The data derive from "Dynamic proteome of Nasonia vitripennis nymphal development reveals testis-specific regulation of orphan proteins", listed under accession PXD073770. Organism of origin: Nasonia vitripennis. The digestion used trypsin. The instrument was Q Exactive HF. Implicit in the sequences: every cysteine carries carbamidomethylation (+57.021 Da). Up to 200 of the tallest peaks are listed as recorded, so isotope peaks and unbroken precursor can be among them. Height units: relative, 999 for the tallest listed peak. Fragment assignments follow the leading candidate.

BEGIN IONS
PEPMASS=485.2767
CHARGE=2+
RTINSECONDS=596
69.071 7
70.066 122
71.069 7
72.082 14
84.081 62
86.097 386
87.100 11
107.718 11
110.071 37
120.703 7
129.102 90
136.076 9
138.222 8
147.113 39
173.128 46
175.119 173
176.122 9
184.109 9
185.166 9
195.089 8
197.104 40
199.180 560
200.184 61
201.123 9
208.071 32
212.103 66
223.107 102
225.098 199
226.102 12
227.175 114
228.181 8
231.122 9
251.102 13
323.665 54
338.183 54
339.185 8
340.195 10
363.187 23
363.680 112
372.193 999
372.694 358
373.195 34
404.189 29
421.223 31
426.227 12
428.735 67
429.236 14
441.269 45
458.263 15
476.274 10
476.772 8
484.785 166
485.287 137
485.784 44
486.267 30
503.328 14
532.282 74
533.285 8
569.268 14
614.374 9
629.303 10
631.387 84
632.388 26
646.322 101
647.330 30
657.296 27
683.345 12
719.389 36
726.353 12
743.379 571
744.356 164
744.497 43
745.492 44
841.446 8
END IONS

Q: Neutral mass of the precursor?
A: Neutral mass: 968.539 Da; formula: (m/z − 1.00728) × 2.

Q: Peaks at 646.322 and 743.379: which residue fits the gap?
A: The gap amounts to 97.057; the matching residue is proline (P) at residue mass 97.053.

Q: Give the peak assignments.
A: y1+ (175.12), y3+ (404.19), y4+ (532.28), y5+ (646.32), y5++ (323.67), y6+ (743.38), y6++ (372.19), y7++ (428.74), b2+ (227.18), y5-NH3+ (629.30), y6-NH3+ (726.35), y6-H2O++ (363.19), y6-NH3++ (363.68), a2+ (199.18), p-H2O++ (476.27), internal PN-CO (184.11), internal PN (212.10), internal PNK (340.20), internal PNKND (569.27), P immonium (70.07), K-NH3 immonium (84.08), L/I immonium (86.10), P immonium isotope (71.07), L/I immonium isotope (87.10), y1+ isotope (176.12), a2+ isotope (200.18), y6++ isotope (372.69), y6++ 2nd isotope (373.20), y7++ isotope (429.24), p-H2O++ isotope (476.77), y4+ isotope (533.29), y5+ isotope (647.33)

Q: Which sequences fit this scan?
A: IIPNKNDR (confidence 99%)

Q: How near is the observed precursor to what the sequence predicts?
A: The m/z should be 485.2774 in theory, so the error is -1.5 ppm.

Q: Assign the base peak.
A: Identity of m/z 372.193: y6++ - the last 6 residues (PNKNDR), charge 2+.

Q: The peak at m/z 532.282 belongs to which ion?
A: At m/z 532.282: y4+, corresponding to the last 4 residues (KNDR), charge 1+.